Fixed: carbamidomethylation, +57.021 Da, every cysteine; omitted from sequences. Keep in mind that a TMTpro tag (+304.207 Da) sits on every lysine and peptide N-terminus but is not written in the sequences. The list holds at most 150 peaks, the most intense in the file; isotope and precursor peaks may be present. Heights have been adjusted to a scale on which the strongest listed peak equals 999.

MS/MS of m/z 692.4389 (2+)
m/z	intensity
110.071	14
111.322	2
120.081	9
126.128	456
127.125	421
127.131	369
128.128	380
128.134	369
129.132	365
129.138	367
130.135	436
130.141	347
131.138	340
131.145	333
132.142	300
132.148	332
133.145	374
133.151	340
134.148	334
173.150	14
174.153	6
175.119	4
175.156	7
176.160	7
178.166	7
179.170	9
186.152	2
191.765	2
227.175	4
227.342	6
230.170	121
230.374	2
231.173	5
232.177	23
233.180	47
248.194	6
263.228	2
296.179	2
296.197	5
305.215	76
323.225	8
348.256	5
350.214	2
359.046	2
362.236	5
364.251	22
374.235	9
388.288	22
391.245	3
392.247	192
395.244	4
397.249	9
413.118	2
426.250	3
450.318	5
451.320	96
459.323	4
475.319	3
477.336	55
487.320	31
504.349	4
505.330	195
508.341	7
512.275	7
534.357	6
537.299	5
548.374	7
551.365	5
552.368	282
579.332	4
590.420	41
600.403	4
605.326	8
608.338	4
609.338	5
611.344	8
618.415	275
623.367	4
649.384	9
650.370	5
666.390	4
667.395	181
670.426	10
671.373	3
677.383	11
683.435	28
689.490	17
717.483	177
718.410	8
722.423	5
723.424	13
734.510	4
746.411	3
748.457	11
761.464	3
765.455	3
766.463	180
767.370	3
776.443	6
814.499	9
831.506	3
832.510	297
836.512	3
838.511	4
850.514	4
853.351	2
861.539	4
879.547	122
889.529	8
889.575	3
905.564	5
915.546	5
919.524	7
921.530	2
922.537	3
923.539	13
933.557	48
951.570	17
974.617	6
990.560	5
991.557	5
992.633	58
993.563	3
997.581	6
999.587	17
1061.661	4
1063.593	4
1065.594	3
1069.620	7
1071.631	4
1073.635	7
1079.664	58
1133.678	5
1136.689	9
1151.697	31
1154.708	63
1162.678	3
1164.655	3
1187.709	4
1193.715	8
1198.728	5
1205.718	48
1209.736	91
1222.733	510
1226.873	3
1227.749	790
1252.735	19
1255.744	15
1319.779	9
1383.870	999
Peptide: SIIVDTK
Chance of being right: 0.99
Chemical formula: C50[13C]14H112N10[15N]4O18
Calculated mass: 1382.8630 Da
Intensity explained: 80%
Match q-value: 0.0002
Protein match: Prolow-density lipoprotein receptor-related protein 1 (Lrp1, G3V928)
Neutral mass: 1382.863 Da
Order not shown by the fragments: none
Assigned peaks: precursor (1383.870), tag reporter (126.128), tag reporter (130.135), tag reporter (127.125), tag reporter (128.128), tag reporter (133.145), tag reporter (127.131), tag reporter (128.134), tag reporter (129.138), tag reporter (129.132), tag reporter (130.141), tag reporter (133.151), tag reporter (131.138), tag reporter (134.148), tag reporter (131.145), tag reporter (132.148), tag reporter (132.142), b5 (832.510), y2 (552.368), b3 (618.415), b2 (505.330), b1 (392.247), y3 (667.395), y4 (766.463), b4 (717.483), y5 (879.547), y1 (451.320), cleaved tag (305.215), y6 (992.633), a2 (477.336), b6 (933.557), a3 (590.420), b2-H2O (487.320), precursor-H2O^2 (683.435), a1 (364.251), a4 (689.490), y4-H2O (748.457), y3-H2O (649.384), b5-H2O (814.499), y2-H2O (534.357), y6-H2O (974.617), b6-H2O (915.546), y3-NH3 (650.370), a6 (905.564), b3-H2O (600.403), internal II (227.175), y5-H2O (861.539)

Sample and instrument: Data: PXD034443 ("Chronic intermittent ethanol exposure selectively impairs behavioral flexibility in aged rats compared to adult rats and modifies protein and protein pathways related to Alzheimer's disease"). Derived from Rattus norvegicus. Conditions of this sample: material: hippocampus; time: young adult (8 weeks old at start); tmt mix: ethanol gavage and water gavage rats; fraction: 8. Proteolysis was carried out with trypsin. Instrument: Q Exactive HF.